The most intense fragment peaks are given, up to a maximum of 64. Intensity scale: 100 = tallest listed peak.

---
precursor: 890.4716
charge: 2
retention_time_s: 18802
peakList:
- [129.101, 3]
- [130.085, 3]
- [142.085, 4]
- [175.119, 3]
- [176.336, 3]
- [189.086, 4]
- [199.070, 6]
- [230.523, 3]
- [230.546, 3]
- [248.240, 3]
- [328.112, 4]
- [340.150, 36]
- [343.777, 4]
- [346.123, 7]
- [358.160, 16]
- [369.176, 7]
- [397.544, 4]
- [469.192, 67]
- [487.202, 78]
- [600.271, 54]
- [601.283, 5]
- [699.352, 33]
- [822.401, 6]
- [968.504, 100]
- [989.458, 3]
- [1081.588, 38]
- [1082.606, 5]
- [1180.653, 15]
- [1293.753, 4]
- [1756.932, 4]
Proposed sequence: [Acetyl]-VDTEIVLPAAEPQEVK
How sure: 90%
PTMs: acetylation on the N-terminus
Monoisotopic mass: 1778.9302 Da
Precursor error: -0.9 ppm
Intensity explained: 79%
Bond coverage: 6 of 15
Protein match: 40S ribosomal protein S5 (TRIADDRAFT_37197, B3RP38)
Observed mass: 1778.929 Da
Stretches of unproven order: D2-T3, P8-K16
Peak assignments: 968.504 y9; 1081.588 y10; 1180.653 y11; 1293.753 y12; 142.085 b1; 358.160 b3; 487.202 b4; 699.352 b6; 129.101 y1-H2O; 130.085 y1-NH3; 340.150 b3-H2O; 469.192 b4-H2O; 328.112 int. DTE-H2O; 346.123 int. DTE; 369.176 int. PAAE

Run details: Sample species: Trichoplax sp. H2. Recorded for this sample: material: whole animals. The protease used was trypsin. The mass spectrometer used was Q Exactive, with HCD as the fragmentation method.